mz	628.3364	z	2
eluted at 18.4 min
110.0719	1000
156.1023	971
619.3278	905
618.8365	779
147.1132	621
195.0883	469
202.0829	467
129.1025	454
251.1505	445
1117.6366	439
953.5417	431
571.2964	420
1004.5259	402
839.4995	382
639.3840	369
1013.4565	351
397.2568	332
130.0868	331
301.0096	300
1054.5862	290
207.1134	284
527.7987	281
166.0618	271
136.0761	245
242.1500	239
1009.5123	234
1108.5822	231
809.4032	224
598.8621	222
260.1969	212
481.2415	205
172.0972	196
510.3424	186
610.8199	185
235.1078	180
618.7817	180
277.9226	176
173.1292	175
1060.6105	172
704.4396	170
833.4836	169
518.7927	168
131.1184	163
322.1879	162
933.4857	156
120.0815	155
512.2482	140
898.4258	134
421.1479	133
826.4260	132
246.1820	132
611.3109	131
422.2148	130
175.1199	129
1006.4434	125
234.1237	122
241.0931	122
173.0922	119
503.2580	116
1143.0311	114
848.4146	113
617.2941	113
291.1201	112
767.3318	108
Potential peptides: {"SNTNK(+72.02)EIHIK": 0.90}
Mods: lactylation on K5
Elemental formula: C53H90N16O19
Monoisotopic mass: 1254.6568 Da
Mass error: +1.1 ppm
Explained intensity: 37%
Cleavages seen: 8 of 9
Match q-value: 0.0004
Neutral mass: 1254.658 Da
Peak assignments: 110.0719 immonium H, 129.1025 y1-H2O, 130.0868 y1-NH3, 147.1132 y1, 202.0829 b2, 260.1969 y2, 397.2568 y3, 510.3424 y4, 518.7927 y8-H2O++, 527.7987 y8++, 617.2941 b5, 619.3278 parent-H2O++, 639.3840 y5, 839.4995 y6, 953.5417 y7, 1054.5862 y8

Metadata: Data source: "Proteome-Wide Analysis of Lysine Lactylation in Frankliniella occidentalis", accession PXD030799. The sample material stems from Frankliniella sp. BIOUG14947-G11. The sample: material: whole insect; extract: anti-lactyllysine immunoaffinity enrichment. Digestion was done with trypsin. Tandem mass spectra were obtained on Q Exactive HF by means of HCD fragmentation.